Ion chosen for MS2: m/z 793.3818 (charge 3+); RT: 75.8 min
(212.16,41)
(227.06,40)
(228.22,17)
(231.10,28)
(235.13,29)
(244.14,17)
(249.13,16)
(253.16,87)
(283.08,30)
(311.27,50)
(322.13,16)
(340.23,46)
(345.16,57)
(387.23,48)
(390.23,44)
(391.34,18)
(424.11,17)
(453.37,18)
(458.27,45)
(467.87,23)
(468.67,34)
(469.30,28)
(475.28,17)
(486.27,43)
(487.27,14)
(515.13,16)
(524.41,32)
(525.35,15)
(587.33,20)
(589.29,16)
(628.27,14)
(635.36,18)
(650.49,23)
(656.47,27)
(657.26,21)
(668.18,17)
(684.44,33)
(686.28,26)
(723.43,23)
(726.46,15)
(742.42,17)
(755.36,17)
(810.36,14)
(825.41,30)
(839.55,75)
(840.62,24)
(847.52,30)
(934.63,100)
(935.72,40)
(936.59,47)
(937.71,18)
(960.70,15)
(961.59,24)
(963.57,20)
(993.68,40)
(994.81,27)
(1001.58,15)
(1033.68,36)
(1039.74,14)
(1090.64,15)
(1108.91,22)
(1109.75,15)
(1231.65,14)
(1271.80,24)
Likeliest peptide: TENLPEYIFYDGPPFATGLPH
Conf.: 99%
Modified residues: none; Calculated mass: 2377.1267 Da; Specificity: one end was not made by the enzyme
Fragment matches:
y4 2+ 212.16
b2 231.10
y2-H2O 235.13
y2 253.16
b3 345.16
b4 458.27
y5 524.41
y5 13C 525.35
a6 656.47
b6 684.44
y7 742.42
y8 839.55
y8 13C 840.62
b7 847.52
y9 936.59
y9 13C 937.71
b8 960.70
y10 993.68
y10 13C 994.81
b9-NH3 or y11-H2O 1090.64
y12 1271.80

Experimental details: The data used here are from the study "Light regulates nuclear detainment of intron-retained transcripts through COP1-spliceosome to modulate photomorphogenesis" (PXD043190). Sample: Arabidopsis thaliana. Conditions of this sample: genotype: DCS4 overexpression (Flag tag); treatment: immunoprecipitation bait DCS4 (Flag tag). Enzyme used for proteolysis: trypsin. Tandem mass spectra were obtained on Orbitrap Fusion by means of HCD fragmentation. Low-resolution MS/MS; allow 0.5 m/z on fragment masses.